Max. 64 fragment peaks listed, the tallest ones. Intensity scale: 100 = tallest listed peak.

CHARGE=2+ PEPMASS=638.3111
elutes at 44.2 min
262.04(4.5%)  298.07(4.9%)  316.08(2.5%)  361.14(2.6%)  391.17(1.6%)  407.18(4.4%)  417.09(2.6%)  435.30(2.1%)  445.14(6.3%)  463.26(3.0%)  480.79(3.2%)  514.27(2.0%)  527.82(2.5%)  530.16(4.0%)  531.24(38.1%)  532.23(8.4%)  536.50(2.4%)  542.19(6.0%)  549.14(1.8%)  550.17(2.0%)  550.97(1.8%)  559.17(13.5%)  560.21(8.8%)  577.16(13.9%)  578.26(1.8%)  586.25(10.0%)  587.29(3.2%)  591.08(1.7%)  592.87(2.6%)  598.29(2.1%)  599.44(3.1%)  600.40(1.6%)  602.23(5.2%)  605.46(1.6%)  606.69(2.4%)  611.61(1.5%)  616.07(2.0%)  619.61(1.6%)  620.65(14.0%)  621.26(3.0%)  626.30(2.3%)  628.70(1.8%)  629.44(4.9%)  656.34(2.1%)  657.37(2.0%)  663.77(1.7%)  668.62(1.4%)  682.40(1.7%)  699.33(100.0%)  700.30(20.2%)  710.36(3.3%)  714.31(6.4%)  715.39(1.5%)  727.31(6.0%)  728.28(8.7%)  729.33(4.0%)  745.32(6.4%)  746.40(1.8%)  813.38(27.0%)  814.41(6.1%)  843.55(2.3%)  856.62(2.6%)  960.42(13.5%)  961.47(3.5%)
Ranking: {"ESVFNPAPQMR": "99%"}
Precursor mass error: -0.1 ppm
Matched intensity: 70%
Cleavages seen: 5 of 10
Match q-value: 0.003
Neutral mass: 1274.608 Da
Residues the ladder does not order: E1-V3, P8-R11
Interpreted peaks:
262.04(4.5%)[none]  298.07(4.9%)[b3-H2O]  316.08(2.5%)[b3]  361.14(2.6%)[none]  391.17(1.6%)[none]  407.18(4.4%)[y7++]  417.09(2.6%)[y3-NH3]  435.30(2.1%)[none]  445.14(6.3%)[b4-H2O]  463.26(3.0%)[b4]  480.79(3.2%)[y8++]  514.27(2.0%)[y4-NH3]  527.82(2.5%)[none]  530.16(4.0%)[none]  531.24(38.1%)[y4]  532.23(8.4%)[y4 isotope]  536.50(2.4%)[none]  542.19(6.0%)[none]  549.14(1.8%)[none]  550.17(2.0%)[none]  550.97(1.8%)[none]  559.17(13.5%)[b5-H2O]  560.21(8.8%)[none]  577.16(13.9%)[b5]  578.26(1.8%)[b5 isotope]  586.25(10.0%)[none]  587.29(3.2%)[none]  591.08(1.7%)[none]  592.87(2.6%)[none]  598.29(2.1%)[none]  599.44(3.1%)[none]  600.40(1.6%)[none]  602.23(5.2%)[y5]  605.46(1.6%)[none]  606.69(2.4%)[none]  611.61(1.5%)[none]  616.07(2.0%)[none]  619.61(1.6%)[none]  620.65(14.0%)[none]  621.26(3.0%)[none]  626.30(2.3%)[none]  628.70(1.8%)[none]  629.44(4.9%)[none]  656.34(2.1%)[b6-H2O]  657.37(2.0%)[none]  663.77(1.7%)[none]  668.62(1.4%)[none]  682.40(1.7%)[none]  699.33(100.0%)[y6]  700.30(20.2%)[y6 isotope]  710.36(3.3%)[none]  714.31(6.4%)[none]  715.39(1.5%)[none]  727.31(6.0%)[b7-H2O]  728.28(8.7%)[b7-NH3]  729.33(4.0%)[b7-NH3 isotope]  745.32(6.4%)[b7]  746.40(1.8%)[b7 isotope]  813.38(27.0%)[y7]  814.41(6.1%)[none]  843.55(2.3%)[none]  856.62(2.6%)[none]  960.42(13.5%)[y8]  961.47(3.5%)[y8 isotope]

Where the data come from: Proteins were proteolysed with trypsin. MS2 spectra: CID, acquired on LTQ Orbitrap Velos. Fragment m/z values are accurate only to about 0.5.